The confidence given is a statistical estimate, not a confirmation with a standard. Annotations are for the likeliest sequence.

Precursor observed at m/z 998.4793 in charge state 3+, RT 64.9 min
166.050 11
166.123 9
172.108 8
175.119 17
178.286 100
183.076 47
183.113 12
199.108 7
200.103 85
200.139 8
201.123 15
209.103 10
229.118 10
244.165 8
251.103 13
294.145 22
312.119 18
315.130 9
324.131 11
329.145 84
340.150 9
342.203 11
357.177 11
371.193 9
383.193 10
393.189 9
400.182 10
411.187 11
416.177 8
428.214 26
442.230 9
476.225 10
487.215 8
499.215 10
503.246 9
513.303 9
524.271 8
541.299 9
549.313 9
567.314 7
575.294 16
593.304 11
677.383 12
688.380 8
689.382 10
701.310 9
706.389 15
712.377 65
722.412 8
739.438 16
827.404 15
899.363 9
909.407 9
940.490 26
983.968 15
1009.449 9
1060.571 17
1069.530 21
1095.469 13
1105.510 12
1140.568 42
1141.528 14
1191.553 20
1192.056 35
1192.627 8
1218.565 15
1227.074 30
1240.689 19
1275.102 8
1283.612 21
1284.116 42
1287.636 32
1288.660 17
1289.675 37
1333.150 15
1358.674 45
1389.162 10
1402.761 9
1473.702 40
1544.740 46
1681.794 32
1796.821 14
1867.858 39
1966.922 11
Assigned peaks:
175.119: y1 +R
549.313: y4 +NIF
712.377: y5 +Y
827.404: y6 +D
940.490: y7 +L
1069.530: y8 +E
1140.568: y9 +A
1287.636: y10 +F
1358.674: y11 +A
1473.702: y12 +D
1544.740: y13 +A
1681.794: y14 +H
1796.821: y15 +D
1867.858: y16 +A
1966.922: y17 +V
983.968: y17^2+
1105.510: y19^2+ +NE
1191.553: y21^2+ +TA
1227.074: y22^2+ +A
1283.612: y23^2+ +L
1333.150: y24^2+ +V
200.103: b2 +AQ
329.145: b3 +E
428.214: b4 +V
541.299: b5 +L
1141.528: b22^2+
1218.565: y22-17^2+
1275.102: y23-17^2+
1389.162: y25-17^2+
183.076: b2-17
312.119: b3-17
411.187: b4-17
524.271: b5-17
172.108: a2
513.303: a5
201.123: int. EV-28
209.103: int. HA
229.118: int. EV
315.130: int. ANE
324.131: int. ADH
342.203: int. EVL
357.177: int. QEV
416.177: int. TANE
1192.056: y21^2+ isotope
1284.116: y23^2+ isotope
Best match: AQEVLATANEVADHADAFAELDYNIFR (firm)
Modified residues: none | Precursor mass error: -1.4 ppm | Share of listed intensity explained: 66% | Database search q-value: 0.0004 | Protein: Fatty acid metabolism regulator protein (fadR, P0A8V8) | Species: Escherichia coli

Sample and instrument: Origin (species): Escherichia coli. Recorded for this sample: run type: fraction series; strain: K12; material: affinity pull-down eluate from cell lysate; genotype: SPA-tagged nusG; treatment: anti-FLAG pull-down, bait NusG; extract: sulfo-SDA crosslinked tryptic peptides, peptide size exclusion fraction; fraction: SEC fraction 06. Proteins were cut into peptides with trypsin. The experiment used Orbitrap Fusion Lumos as its mass spectrometer.